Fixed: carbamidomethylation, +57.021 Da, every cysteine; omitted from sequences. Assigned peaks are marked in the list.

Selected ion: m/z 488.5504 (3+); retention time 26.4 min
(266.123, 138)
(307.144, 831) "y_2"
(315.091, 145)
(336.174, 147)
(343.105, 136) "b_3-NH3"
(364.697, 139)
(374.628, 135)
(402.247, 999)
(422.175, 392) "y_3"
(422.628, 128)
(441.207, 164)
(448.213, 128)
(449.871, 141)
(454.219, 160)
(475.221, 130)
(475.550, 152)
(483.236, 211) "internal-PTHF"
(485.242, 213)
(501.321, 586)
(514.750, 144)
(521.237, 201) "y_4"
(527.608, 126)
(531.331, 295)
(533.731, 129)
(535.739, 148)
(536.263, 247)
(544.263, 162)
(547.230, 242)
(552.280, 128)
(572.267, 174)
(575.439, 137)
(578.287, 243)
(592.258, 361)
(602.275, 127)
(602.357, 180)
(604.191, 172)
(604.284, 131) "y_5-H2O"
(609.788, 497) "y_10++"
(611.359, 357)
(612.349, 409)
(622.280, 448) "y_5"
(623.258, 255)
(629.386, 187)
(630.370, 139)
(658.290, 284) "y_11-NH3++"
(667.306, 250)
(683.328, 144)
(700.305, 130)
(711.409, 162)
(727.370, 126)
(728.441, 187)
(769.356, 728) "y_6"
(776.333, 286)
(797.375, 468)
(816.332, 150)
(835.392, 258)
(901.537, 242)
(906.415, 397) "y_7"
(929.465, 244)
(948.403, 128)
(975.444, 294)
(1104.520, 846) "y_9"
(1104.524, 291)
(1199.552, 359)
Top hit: MNNPTHFTVDCK
Chance of being right: 99%
Alternative assignments: -
Mods: only the fixed ones | Chemical formula: C61H94N18O20S2 | Calculated monoisotopic mass: 1462.6333 Da | Precursor error: -2.7 ppm | Matched intensity: 31% | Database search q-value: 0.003 | Observed mass: 1462.629 Da

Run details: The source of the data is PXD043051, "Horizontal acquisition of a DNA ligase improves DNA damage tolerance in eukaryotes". The sample derives from Adineta vaga. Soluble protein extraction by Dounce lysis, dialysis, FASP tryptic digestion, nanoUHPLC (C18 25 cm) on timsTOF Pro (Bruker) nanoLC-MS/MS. Conditions of this sample: material: whole animal soluble protein extract. Digestion was done with trypsin. Which instrument? timsTOF Pro.